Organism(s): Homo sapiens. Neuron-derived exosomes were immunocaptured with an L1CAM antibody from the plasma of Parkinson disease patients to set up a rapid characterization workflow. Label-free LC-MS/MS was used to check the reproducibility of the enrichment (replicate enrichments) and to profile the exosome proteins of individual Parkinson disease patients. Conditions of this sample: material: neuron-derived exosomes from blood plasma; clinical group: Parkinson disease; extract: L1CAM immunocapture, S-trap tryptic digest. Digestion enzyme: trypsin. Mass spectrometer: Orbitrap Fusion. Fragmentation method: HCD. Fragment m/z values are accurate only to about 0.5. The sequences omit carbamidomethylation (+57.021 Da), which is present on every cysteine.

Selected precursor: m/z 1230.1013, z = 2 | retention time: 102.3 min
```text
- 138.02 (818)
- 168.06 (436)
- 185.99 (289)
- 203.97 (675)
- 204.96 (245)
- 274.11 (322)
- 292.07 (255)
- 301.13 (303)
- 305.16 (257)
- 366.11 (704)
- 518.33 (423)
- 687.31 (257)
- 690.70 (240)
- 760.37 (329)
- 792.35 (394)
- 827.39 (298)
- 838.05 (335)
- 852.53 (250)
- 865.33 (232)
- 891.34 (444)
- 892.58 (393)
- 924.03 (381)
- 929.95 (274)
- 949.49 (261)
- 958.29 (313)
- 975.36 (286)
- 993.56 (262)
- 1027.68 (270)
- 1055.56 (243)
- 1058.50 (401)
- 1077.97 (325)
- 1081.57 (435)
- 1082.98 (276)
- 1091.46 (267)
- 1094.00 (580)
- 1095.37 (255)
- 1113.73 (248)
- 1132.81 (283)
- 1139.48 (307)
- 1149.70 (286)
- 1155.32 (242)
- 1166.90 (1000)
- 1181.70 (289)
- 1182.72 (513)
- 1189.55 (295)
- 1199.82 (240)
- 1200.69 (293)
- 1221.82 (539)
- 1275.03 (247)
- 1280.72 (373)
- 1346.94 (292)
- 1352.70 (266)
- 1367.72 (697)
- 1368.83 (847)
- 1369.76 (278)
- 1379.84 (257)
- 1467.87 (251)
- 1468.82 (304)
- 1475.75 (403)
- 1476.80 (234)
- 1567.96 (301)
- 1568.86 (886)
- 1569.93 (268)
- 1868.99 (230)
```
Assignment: MSGDLSSNVTVSVTSSTISSNVASK picked at isotope +1
Probability correct: 30%
Other possibilities: MSGDLSSNVTVSVTSSTISSN[+0.9840]VASK, probability 15%
Annotation (best match):
```text
- 138.02 (818) ?
- 168.06 (436) ?
- 185.99 (289) ?
- 203.97 (675) ?
- 204.96 (245) ?
- 274.11 (322) ?
- 292.07 (255) ?
- 301.13 (303) ?
- 305.16 (257) y3
- 366.11 (704) ?
- 518.33 (423) y5
- 687.31 (257) ?
- 690.70 (240) ?
- 760.37 (329) ?
- 792.35 (394) b8
- 827.39 (298) ?
- 838.05 (335) ?
- 852.53 (250) ?
- 865.33 (232) ?
- 891.34 (444) b9
- 892.58 (393) ?
- 924.03 (381) ?
- 929.95 (274) ?
- 949.49 (261) ?
- 958.29 (313) ?
- 975.36 (286) b10-NH3
- 993.56 (262) y10
- 1027.68 (270) ?
- 1055.56 (243) ?
- 1058.50 (401) ?
- 1077.97 (325) ?
- 1081.57 (435) ?
- 1082.98 (276) ?
- 1091.46 (267) b11
- 1094.00 (580) ?
- 1095.37 (255) ?
- 1113.73 (248) ?
- 1132.81 (283) ?
- 1139.48 (307) ?
- 1149.70 (286) ?
- 1155.32 (242) y24-H2O²⁺
- 1166.90 (1000) ?
- 1181.70 (289) y12
- 1182.72 (513) ?
- 1189.55 (295) ?
- 1199.82 (240) ?
- 1200.69 (293) ?
- 1221.82 (539) ?
- 1275.03 (247) ?
- 1280.72 (373) y13
- 1346.94 (292) ?
- 1352.70 (266) ?
- 1367.72 (697) y14
- 1368.83 (847) ?
- 1369.76 (278) ?
- 1379.84 (257) ?
- 1467.87 (251) ?
- 1468.82 (304) ?
- 1475.75 (403) ?
- 1476.80 (234) ?
- 1567.96 (301) y16
- 1568.86 (886) ?
- 1569.93 (268) ?
- 1868.99 (230) ?
```